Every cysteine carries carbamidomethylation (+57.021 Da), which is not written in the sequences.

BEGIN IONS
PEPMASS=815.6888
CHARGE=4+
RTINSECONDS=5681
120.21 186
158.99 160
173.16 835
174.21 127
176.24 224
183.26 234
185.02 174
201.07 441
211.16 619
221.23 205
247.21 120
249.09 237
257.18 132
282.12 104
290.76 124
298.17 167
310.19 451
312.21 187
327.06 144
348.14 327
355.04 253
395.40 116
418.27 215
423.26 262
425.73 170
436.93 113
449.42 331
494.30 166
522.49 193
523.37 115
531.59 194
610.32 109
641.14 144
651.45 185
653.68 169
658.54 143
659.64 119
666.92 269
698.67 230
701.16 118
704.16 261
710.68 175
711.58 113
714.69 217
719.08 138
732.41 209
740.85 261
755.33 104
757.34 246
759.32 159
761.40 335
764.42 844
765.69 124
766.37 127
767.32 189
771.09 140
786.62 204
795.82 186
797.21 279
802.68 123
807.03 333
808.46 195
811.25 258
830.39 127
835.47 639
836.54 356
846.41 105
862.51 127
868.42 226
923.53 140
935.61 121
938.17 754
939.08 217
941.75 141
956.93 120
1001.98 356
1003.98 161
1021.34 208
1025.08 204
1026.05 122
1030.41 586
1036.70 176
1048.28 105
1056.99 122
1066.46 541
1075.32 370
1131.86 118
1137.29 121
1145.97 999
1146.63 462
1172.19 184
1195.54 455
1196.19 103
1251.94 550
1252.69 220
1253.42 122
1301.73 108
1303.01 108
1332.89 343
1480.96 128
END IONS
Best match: TVFTPLVLVCAGGTGGHLFPAQSLAYALKDR (confidence 99%)
Mods: only the fixed ones; Theoretical neutral mass: 3258.7223 Da; Error: +1.2 ppm; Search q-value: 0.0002; Taxon: Methylorubrum extorquens; Neutral mass: 3258.726 Da; Order not fixed by the main ion series: T1-V2, P5-V7, C10-A11, G13-F19, P20-Q22, S23-L28, K29-R31
Assigned peaks: 120.21 [imm(F)] | 173.16 [a2] | 183.26 [b2-H2O] | 201.07 [b2] | 348.14 [b3] | 418.27 [y3] | 449.42 [b4] | 764.42 [y22^3] | 797.21 [y14^2 or y23^3] | 938.17 [y27^3] | 1001.98 [y19^2] | 1030.41 [y20^2] | 1036.70 [y9] | 1145.97 [y22^2] | 1195.54 [y23^2] | 1251.94 [y24^2] | 1332.89 [y12]

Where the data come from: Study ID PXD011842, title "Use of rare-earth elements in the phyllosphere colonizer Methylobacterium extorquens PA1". The sample is from Methylorubrum extorquens PA1. Sample details: strain: PA1; material: bacterial cells. The peptides come from proteins digested with trypsin. Fragmentation by HCD; spectra measured on Orbitrap Fusion. Low-resolution MS/MS; allow 0.5 m/z on fragment masses.